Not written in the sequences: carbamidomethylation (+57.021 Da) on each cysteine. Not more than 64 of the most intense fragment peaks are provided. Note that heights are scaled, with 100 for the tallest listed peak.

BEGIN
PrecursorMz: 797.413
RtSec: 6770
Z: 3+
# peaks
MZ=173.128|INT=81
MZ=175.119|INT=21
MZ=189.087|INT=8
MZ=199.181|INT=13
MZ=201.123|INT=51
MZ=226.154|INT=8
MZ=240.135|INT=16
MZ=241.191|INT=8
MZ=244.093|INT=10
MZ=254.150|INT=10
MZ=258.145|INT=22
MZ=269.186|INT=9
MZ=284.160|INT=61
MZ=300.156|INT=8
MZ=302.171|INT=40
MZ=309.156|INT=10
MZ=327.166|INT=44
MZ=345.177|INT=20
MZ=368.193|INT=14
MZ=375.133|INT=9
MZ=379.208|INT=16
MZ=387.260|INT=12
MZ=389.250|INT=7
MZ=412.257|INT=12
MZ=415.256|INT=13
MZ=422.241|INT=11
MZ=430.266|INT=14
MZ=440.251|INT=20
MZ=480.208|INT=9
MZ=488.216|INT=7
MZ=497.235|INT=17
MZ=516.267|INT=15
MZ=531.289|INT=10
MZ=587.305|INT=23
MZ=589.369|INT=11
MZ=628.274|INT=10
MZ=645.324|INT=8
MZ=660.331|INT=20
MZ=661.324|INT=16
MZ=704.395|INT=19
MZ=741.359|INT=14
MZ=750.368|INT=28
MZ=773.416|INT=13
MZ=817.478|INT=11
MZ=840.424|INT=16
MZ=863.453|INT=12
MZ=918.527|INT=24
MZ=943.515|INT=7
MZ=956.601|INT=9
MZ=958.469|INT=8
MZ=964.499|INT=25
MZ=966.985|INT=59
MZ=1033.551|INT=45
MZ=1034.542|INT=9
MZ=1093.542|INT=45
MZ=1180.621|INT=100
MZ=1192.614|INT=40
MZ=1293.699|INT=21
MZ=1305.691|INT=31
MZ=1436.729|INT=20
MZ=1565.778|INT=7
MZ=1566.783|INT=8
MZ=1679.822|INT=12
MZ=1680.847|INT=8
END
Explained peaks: 173.128 -> a2, 966.985 -> y17(2+), 201.123 -> b2, 1093.542 -> y9, 327.166 -> b4-18, 1192.614 -> y10, 1305.691 -> y11, 750.368 -> y6, 964.499 -> y8, 587.305 -> y5, 258.145 -> b3, 175.119 -> y1, 440.251 -> b5-18, 1436.729 -> y12, 345.177 -> b4, 497.235 -> int. PGVNE, 379.208 -> y3, 240.135 -> b3-18, 516.267 -> y4, 368.193 -> int. PGVN, 863.453 -> y7, 1679.822 -> y14, 244.093 -> int. NE, 254.150 -> int. PGV, 628.274 -> int. PGVNEM, 375.133 -> int. NEM, 958.469 -> y17-17(2+), 1566.783 -> y13 M+1, 488.216 -> int. NEML, 1565.778 -> y13
Call: SLGSLPGVNEMLVETLYAHGFR
Probability correct: 0.99
Chemical formula: C107H168N28O32S
Theoretical neutral mass: 2389.2100 Da
Matched intensity: 54%
Cleavages seen: 17 of 21
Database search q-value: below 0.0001
Source protein: Transcription termination/antitermination protein NusA (nusA, Q1DAM8)
Location: 388-409
Residues the ladder does not order: S1-L2, P6-V8, G20-F21
Apparently also in the isolation window: TSLIFDTIDTVLTR, charge 2, m/z 797.94; its peaks: 189.087 -> b2, 302.171 -> b3, 389.250 -> y3, 415.256 -> b4, 589.369 -> y5, 704.395 -> y6, 817.478 -> y7, 918.527 -> y8, 1033.551 -> y9, 1180.621 -> y10, 1293.699 -> y11

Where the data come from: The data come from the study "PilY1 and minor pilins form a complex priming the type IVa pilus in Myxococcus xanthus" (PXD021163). organism=Myxococcus xanthus DK 1622. Recorded for this sample: strain: DK1622 derivative. Digestion protease: trypsin. Which instrument? Q Exactive.